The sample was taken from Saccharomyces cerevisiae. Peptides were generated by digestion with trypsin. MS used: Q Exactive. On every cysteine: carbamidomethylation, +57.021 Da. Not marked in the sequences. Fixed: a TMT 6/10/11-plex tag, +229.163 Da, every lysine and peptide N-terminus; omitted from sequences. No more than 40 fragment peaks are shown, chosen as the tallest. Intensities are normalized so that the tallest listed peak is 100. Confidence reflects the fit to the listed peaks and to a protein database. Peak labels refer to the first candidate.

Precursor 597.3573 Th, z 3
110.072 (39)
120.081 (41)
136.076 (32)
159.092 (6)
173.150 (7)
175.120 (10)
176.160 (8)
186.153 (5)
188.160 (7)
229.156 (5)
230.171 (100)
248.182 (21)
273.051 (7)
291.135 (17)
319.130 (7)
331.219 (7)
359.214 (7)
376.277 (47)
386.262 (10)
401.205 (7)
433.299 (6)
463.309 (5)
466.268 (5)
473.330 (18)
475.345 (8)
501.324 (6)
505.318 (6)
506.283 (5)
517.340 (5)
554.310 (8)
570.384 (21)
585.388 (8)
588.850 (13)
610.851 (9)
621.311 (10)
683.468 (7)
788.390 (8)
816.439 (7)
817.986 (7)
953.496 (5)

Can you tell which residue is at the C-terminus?
K, lysine.

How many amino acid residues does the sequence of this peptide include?
The peptide has 9 residues.

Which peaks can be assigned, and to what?
376.277 = y1, 473.330 = y2, 570.384 = y3, 683.468 = y4, 585.388 = y6^2, 359.214 = b1, 506.283 = b2, 621.311 = b3, 554.310 = b5^2, 610.851 = b6^2, 331.219 = a1, 120.081 = F immonium, 230.171 = tag ion

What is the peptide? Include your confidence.
EFDEKLPPK (confident, 99%)